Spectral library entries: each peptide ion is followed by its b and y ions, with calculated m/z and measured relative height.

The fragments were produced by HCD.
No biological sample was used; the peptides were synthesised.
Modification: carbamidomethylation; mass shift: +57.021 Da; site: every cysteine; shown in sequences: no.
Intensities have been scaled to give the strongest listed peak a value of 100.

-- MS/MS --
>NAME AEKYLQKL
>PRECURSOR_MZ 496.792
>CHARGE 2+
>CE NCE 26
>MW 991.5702
132.10 13 y1; 201.09 47 b2; 260.20 57 y2; 329.18 13 b3;
367.20 2 b6^2+; 388.26 25 y3; 396.75 100 y6^2+; 431.25 24 b7^2+;
461.27 32 y7^2+; 492.25 27 b4; 501.34 29 y4; 605.33 25 b5;
664.40 58 y5; 733.39 43 b6; 792.50 49 y6; 861.48 9 b7;
921.54 3 y7

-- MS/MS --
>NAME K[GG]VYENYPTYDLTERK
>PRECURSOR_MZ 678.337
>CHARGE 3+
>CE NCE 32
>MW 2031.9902
147.11 30 y1; 303.21 16 y2; 342.21 19 b2; 505.28 12 b3;
533.30 35 y4; 561.79 66 y9^2+; 634.32 21 b4; 643.32 9 y10^2+;
646.39 30 y5; 748.36 55 b5; 761.42 64 y6; 846.40 25 y13^2+;
911.43 47 b6; 924.48 53 y7; 1025.53 59 y8; 1122.58 100 y9

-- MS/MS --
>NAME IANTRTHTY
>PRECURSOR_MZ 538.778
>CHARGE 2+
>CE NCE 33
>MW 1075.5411
182.08 27 y1; 185.13 37 b2; 283.13 63 y2; 397.72 44 b7^2+;
446.72 37 y7^2+; 448.24 56 b8^2+; 482.24 49 y8^2+; 521.24 10 y4;
657.37 15 b6; 778.38 22 y6; 794.43 87 b7; 892.43 100 y7;
963.46 98 y8